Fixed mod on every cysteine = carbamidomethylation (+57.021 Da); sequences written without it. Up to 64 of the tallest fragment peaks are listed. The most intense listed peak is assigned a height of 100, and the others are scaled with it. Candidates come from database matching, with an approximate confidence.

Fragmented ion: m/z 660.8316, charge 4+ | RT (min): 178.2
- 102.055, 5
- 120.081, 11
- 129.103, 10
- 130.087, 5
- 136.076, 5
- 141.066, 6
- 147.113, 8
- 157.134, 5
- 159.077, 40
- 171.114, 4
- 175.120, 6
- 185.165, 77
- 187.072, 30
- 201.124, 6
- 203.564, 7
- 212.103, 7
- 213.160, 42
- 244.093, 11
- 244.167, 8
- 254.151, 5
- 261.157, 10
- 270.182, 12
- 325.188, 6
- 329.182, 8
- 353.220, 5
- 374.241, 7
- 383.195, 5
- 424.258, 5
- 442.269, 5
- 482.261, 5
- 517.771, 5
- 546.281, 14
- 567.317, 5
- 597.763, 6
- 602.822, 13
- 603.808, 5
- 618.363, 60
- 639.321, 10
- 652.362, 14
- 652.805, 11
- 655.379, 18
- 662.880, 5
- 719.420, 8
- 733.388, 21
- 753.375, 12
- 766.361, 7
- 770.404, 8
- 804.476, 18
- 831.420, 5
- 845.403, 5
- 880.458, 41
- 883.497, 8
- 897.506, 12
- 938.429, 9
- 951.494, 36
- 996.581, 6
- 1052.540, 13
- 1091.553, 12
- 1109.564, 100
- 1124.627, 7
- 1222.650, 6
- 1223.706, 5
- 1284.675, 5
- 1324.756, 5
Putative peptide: LAPVDAVVGESADFECHVTGTQPIK - 60%
Measured neutral mass: 2639.297 Da
Ions assigned:
102.055	Imm-E
120.081	Imm-F
129.103	y1-H2O
130.087	y1-NH3
147.113	y1
157.134	a2
383.195	int(APVD)
482.261	y9-NH3(2+)
567.317	b6
766.361	y13(2+)
804.476	b9-H2O
845.403	y15(2+)
938.429	y17(2+)
1091.553	b12-H2O
1109.564	b12
Another precursor seems to contribute: VLGTAFDPFLGGK, 2+, precursor 661.36. Ions: b2 213.160, y3 261.157, b3 270.182, y4 374.241, b5 442.269, y6 618.363, y7 733.388, y8 880.458, y9 951.494, y10 1052.540, y12 1222.650

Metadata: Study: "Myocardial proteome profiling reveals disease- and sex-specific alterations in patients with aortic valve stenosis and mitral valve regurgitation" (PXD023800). The sample originates from Homo sapiens. Conditions of this sample: run type: pooled QC; method: Q Exactive HF-X, label-free data-dependent acquisition, unfractionated. enzyme=trypsin. The peptide ions were fragmented by HCD.